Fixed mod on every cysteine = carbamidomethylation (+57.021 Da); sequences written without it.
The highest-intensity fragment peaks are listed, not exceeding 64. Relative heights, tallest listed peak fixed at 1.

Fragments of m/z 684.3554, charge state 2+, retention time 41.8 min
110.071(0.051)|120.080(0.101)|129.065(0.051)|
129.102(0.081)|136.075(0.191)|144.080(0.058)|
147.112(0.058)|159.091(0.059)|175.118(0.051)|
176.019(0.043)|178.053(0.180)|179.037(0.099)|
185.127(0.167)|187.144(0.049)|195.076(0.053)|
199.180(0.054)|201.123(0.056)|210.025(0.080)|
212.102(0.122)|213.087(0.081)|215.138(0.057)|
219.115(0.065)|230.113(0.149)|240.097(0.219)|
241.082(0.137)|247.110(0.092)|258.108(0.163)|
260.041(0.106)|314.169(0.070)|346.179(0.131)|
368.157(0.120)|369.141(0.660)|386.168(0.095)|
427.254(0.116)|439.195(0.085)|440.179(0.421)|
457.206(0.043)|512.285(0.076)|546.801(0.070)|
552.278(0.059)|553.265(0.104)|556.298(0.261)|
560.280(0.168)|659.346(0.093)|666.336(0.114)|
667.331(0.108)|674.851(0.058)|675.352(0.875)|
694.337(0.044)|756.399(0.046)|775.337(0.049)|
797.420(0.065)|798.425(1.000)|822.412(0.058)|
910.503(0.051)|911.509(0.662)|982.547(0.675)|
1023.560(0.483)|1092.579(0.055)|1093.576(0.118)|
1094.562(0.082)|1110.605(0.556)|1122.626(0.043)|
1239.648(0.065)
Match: QEQALLEEIER(+10.01)
Est. probability: 0.99
Modifications: a heavy SILAC label on R11 | Chemical formula: C51[13C]6H96N12[15N]4O22 | Monoisotopic mass: 1366.6968 Da | Precursor mass error: -0.4 ppm | Backbone bonds with an ion: 9 of 10 | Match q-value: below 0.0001 | Protein: Plectin (PLEC, Q15149) | Neutral mass: 1366.696 Da
Fragment matches: y1 185.127; a2 230.113; b2-H2O 240.097; b2-NH3 241.082; b2 258.108; y2 314.169; b3-H2O 368.157; b3-NH3 369.141; b3 386.168; y3 427.254; b4-H2O 439.195; b4-NH3 440.179; b4 457.206; y9-H2O^2 546.801; b5-H2O 552.278; b5-NH3 553.265; y4 556.298; y5-H2O 667.331; precursor-H2O^2 675.352; y6 798.425; y7 911.509; y8 982.547; y9-NH3 1093.576; y9 1110.605; y10 1239.648

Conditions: Organism of origin: Homo sapiens. Sample details: strain: PC-3; material: cells; extract: streptavidin pull-down of APEX-biotinylated proteins; silac mix: light empty-vector APEX control and heavy APEX-G3BP1. Peptides were produced with trypsin as the protease. The instrument was Orbitrap Fusion Lumos, and the fragmentation method was HCD.